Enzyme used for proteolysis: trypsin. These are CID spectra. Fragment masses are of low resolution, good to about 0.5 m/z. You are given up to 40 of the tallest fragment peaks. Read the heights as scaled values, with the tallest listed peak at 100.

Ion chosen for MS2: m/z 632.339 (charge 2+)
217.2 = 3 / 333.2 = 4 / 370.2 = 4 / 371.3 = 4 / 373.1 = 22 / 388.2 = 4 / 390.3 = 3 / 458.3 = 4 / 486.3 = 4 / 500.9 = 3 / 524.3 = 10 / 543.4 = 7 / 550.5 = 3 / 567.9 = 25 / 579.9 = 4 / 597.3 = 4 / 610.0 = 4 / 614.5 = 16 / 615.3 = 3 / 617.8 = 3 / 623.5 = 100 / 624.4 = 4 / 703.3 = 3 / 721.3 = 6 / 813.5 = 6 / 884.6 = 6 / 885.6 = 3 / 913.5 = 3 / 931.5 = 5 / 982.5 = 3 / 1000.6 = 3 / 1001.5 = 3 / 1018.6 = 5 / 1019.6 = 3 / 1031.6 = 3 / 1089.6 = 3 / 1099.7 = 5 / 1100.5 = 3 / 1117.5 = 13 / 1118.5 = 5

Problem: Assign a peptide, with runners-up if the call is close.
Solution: ESYANRPLSVK
Posterior probability: 99%

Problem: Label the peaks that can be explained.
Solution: 217.2 b2 | 333.2 y3 | 524.3 y9(2+) | 543.4 y5 | 567.9 y10(2+) | 623.5 precursor-18(2+) | 703.3 b6-18 | 721.3 b6 | 813.5 y7 | 884.6 y8 | 885.6 y8 M+1 | 913.5 b8-18 | 931.5 b8 | 1000.6 b9-18 | 1018.6 b9 | 1019.6 b9 M+1 | 1089.6 a10 | 1099.7 b10-18 | 1117.5 b10 | 1118.5 b10 M+1

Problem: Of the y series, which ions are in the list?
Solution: y3, y5, y7, y8, y9 and y10.

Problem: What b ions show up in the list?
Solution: b2, b6, b8, b9 and b10.

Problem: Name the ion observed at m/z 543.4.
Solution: At m/z 543.4: y5, corresponding to the last 5 residues (PLSVK), charge 1+.